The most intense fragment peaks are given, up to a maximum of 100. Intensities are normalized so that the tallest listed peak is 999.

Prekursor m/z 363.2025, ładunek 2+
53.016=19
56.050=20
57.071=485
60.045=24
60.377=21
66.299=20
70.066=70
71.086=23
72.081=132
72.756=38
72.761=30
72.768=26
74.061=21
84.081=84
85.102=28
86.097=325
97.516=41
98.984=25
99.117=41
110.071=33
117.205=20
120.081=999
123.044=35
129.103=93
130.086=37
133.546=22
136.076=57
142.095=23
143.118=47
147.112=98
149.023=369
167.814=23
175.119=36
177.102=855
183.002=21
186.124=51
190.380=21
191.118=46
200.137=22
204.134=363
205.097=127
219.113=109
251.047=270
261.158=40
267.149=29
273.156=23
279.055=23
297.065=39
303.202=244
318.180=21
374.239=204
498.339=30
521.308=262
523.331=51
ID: GFFAVGK
Probability correct: 0.99
Competing matches: none
Elemental formula: C36H52N8O8
Monoisotopic mass: 724.3908 Da
Mass error: -0.5 ppm
Matched intensity: 61%
Bonds covered: 5 of 6
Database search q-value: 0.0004
Measured neutral mass: 724.390 Da
Stretches of unproven order: G1-F2
Ions assigned:
147.112 y1
204.134 y2
303.202 y3
374.239 y4
521.308 y5
261.158 y5²⁺
205.097 b2
129.103 y1-H2O
130.086 y1-NH3
186.124 y2-H2O
177.102 a2
191.118 int FA-CO
219.113 int FA
318.180 int FAV
72.081 immonium V
84.081 immonium K-NH3
120.081 immonium F

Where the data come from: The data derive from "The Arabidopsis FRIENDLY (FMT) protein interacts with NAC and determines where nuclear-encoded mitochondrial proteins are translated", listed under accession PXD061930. Source species: Arabidopsis thaliana. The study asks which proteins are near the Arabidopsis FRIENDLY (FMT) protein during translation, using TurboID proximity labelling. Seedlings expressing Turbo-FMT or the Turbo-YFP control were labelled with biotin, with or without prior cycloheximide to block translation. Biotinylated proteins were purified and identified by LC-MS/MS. Recorded for this sample: material: seedlings; time: 8 days growth, 6 h biotin labelling; medium: liquid medium; extract: streptavidin-purified biotinylated proteins, on-bead trypsin digest. Peptides were produced with trypsin as the protease. The mass spectrometer was Q Exactive Plus.